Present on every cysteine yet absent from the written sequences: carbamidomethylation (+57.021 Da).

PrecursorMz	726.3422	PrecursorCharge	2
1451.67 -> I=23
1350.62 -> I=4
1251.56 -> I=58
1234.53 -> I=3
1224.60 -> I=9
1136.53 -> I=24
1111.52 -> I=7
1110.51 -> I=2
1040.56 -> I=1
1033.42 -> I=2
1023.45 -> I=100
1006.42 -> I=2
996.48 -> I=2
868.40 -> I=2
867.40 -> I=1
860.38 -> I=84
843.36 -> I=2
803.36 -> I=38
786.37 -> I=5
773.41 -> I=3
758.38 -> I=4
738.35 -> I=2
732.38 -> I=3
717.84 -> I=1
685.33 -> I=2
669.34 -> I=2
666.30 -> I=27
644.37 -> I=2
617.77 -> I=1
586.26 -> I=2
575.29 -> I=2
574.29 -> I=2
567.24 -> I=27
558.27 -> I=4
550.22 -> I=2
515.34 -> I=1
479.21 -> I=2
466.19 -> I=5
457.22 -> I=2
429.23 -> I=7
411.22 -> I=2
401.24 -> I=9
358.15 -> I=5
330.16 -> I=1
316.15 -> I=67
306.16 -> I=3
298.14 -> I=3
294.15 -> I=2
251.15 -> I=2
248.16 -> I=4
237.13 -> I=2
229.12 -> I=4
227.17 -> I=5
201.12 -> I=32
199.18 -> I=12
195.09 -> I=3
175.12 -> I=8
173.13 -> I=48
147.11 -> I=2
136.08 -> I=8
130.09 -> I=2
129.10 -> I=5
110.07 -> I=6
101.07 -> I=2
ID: TVDIYGHVTCMR
Posterior probability: 99%
Error: +0.1 ppm | Explained intensity: 87% | Backbone bonds with an ion: 11 of 11 | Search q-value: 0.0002
Peak labels: 175.12: y1; 306.16: y2; 466.19: y3; 567.24: y4; 666.30: y5; 803.36: y6; 860.38: y7; 1023.45: y8; 1136.53: y9; 1251.56: y10; 1350.62: y11; 201.12: b2; 316.15: b3; 429.23: b4; 786.37: b7; 843.36: y7-NH3; 1006.42: y8-NH3; 1234.53: y10-NH3; 617.77: y10-NH3²⁺; 298.14: b3-H2O; 411.22: b4-H2O; 574.29: b5-H2O; 173.13: a2; 401.24: a4; 758.38: a7; 1451.67: precursor; 195.09: int(GH); 229.12: int(DI); 237.13: int(HV); 294.15: int(GHV); 358.15: int(YGH); 457.22: int(YGHV); 110.07: Imm-H; 136.08: Imm-Y

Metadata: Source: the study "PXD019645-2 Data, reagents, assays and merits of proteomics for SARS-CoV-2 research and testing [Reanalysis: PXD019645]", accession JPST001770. Cleaved with trypsin. Measurements were performed with Orbitrap Fusion Lumos as the instrument.